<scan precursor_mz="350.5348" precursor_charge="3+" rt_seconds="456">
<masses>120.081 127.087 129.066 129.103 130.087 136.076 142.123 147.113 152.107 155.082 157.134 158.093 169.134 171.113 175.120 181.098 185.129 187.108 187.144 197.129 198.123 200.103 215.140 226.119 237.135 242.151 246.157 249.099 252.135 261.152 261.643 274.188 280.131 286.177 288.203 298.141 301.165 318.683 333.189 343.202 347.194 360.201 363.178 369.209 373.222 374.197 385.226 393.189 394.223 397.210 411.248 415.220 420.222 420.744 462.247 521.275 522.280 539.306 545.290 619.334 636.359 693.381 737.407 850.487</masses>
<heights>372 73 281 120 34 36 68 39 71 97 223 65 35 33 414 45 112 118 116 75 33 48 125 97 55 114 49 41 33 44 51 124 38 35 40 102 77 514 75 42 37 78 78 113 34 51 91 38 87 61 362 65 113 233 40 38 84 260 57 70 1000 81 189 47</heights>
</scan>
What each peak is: y1 +R 175.12, y2 +V 274.19, y3 +H 411.25, y4 +Q 539.31, y5 +P 636.36, y5(2+) 318.68, y6 +T 737.41, y6(2+) 369.21, y7 +L 850.49, b2 +AG 129.07, b3 +A 200.10, y1-NH3 158.09, y3-NH3 394.22, y4-NH3 522.28, y4-NH3(2+) 261.64, y5-NH3 619.33, y6-H2O(2+) 360.20, int. AL-CO 157.13, int. AL 185.13, int. LT-CO 187.14, int. LT-H2O 197.13, int. PQ-CO 198.12, int. LT 215.14, int. PQ 226.12, int. HV 237.14, int. GAL 242.15, int. ALT 286.18, int. PQH 363.18, int. PQHV 462.25
Match: AGALTPQHVR [near certain, 99%]
Mods: none
Molecular formula: C45H76N16O13
Theoretical neutral mass: 1048.5778 Da
Intensity explained: 65%
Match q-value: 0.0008
Organism: Homo sapiens
Stretches of unproven order: A1-G2

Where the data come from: The material is from Homo sapiens. Recorded for this sample: strain: HEK293T; material: cells; genotype: Flag-YAP with HA-TAK1 kinase-dead overexpression; extract: anti-Flag immunoprecipitate (YAP). Digestion of the proteins employed trypsin. Instrument: LTQ Orbitrap Elite; fragmentation: HCD.